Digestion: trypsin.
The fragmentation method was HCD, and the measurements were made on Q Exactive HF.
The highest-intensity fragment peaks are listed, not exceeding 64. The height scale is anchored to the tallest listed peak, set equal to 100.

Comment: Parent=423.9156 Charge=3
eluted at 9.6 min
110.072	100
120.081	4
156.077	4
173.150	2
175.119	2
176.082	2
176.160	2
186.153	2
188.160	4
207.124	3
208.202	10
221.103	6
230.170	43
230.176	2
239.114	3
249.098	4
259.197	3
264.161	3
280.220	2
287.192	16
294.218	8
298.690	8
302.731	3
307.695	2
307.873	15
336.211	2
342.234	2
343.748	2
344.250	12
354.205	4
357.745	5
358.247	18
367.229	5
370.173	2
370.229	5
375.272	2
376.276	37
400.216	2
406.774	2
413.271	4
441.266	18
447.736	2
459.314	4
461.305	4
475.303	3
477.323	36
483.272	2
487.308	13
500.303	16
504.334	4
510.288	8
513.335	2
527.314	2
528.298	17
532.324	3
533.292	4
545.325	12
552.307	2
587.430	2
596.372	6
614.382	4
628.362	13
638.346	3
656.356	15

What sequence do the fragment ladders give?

Precursor at m/z 423.9156 and 3+, hence neutral mass 1268.725 Da.

y series, C-terminal end first, starting from the mass of water plus a proton (19.018):
y1 376.276: +357.258 = K(+229.16)
y2 477.323: +101.047 = T
y3 614.382: +137.059 = H
From the final y ion to the whole peptide (MH+): 655.35 = a gap of unknown composition

Starting from a proton (1.007), the b series reads from the N-terminus:
b1 287.192: +286.185 = G with the terminal +229.16
b3 441.266: +154.074 = a gap that could be G + P
b4 528.298: +87.032 = S
b5 656.356: +128.058 = Q
What is left from the last b ion to MH+ less water: 595.37 = a gap of unknown composition

That gives (tmt)-G<154.074>SQHTK(tmt); these steps do not settle the rest.

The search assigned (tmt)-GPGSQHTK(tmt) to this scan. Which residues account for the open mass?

Gap 154.074 -> PG (154.074)
Total: 1268.724 Da calculated, 1268.725 Da from the precursor.

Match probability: 0.99
Peak identities: 110.072 (H immonium) | 230.170 (cleaved tag) | 376.276 (y1) | 477.323 (y2) | 441.266 (b3) | 528.298 (b4) | 500.303 (a4) | 287.192 (b1) | 656.356 (b5) | 628.362 (a5) | 510.288 (b4-H2O) | 298.690 (y3-H2O²⁺) | 221.103 (internal-HT-H2O) | 596.372 (y3-H2O) | 459.314 (y2-H2O) | 614.382 (y3) | 413.271 (a3) | 259.197 (a1) | 638.346 (b5-H2O) | 239.114 (internal-HT) | 370.173 (internal-PGSQ) | 307.695 (y3²⁺) | 483.272 (y7-H2O²⁺) | 447.736 (b7²⁺)